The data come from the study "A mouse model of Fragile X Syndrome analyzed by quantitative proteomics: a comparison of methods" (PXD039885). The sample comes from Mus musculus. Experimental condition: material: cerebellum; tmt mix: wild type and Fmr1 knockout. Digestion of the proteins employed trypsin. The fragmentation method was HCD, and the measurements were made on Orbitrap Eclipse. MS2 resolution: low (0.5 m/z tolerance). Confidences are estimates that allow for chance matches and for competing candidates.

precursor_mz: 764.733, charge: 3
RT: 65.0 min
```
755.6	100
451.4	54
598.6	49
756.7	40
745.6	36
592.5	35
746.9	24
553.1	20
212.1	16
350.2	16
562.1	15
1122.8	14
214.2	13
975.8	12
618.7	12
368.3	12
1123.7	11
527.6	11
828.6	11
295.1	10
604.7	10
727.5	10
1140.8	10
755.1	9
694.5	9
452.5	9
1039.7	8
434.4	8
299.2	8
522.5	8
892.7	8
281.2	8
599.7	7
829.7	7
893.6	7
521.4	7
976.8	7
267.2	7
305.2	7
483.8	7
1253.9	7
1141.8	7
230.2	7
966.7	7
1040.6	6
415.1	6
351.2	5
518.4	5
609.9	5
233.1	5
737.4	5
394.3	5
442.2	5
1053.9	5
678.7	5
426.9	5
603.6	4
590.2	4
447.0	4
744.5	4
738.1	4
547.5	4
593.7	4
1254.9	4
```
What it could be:
1. [TMTpro]-ESAYPNSSLFM[Oxidation]FFK[TMTpro]: 99%
Molecular formula: C95[13C]14H160N18[15N]4O29S; Monoisotopic mass: 2291.1793 Da; Cleavages seen: 12 of 13; Protein: Tetratricopeptide repeat protein 39C (Ttc39c, Q8VE09); Protein's organism: Mus musculus; Residues whose order the peaks leave open: P5-N6
What each peak is:
b1	434.4
y4++	447.0
y1	451.4
y1 M+1	452.5
b2	521.4
b7++	527.6
b8-H2O++	562.1
b3	592.5
b3 M+1	593.7
y2	598.6
y2 M+1	599.7
b9-H2O++	618.7
a4 or y3-H2O	727.5
y3	745.6
b4	755.6
b4 M+1	756.7
y4	892.7
b6	966.7
y5	1039.7
y5 M+1	1040.6
b8	1140.8
b8 M+1	1141.8
b9	1253.9
b9 M+1	1254.9